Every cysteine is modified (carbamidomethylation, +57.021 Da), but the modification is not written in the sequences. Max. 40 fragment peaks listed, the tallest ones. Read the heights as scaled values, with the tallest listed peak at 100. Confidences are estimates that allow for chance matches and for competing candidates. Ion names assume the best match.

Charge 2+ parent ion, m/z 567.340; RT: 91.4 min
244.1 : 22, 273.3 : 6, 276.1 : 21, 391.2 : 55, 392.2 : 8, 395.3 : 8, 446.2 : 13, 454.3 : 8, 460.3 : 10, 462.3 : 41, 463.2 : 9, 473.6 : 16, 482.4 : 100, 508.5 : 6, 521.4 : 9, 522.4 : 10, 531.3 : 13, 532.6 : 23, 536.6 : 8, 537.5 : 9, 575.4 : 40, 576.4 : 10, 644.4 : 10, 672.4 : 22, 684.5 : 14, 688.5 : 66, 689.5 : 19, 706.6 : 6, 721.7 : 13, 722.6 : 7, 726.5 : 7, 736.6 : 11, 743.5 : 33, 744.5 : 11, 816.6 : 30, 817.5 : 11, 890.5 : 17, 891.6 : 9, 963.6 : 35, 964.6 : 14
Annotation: y2 +PK = 244.1; y3 +F = 391.2; y4 +A = 462.3; y5 +L = 575.4; y6 +I = 688.5; y7 +Q = 816.6; y8 +F = 963.6; y8^2+ = 482.4; b4 = 446.2; b6 +IL = 672.4; b7 +A = 743.5; b8 +F = 890.5; b7-NH3 = 726.5; a6 = 644.4; y3 M+1 = 392.2; y4 M+1 = 463.2; y5 M+1 = 576.4; y6 M+1 = 689.5; b7 M+1 = 744.5; y7 M+1 = 817.5; b8 M+1 = 891.6; y8 M+1 = 964.6
Leading candidate: VAFQILAFPK (high, 99%)
Theoretical neutral mass: 1132.6645 Da
Intensity explained: 75%
Bond coverage: 7 of 9
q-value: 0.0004
Order not shown by the fragments: V1-A2, P9-K10

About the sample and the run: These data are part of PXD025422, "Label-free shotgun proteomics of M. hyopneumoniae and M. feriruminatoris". The study's record names Mesomycoplasma hyopneumoniae 232 and Mycoplasma feriruminatoris. Sample details: strain: 232; material: cells; medium: Hayflick medium without glucose with 0.5% sodium pyruvate; time: 48 h growth. The proteins underwent trypsin digestion. Instrument: LTQ Orbitrap Velos (fragmentation by CID). MS2 resolution: low (0.5 m/z tolerance).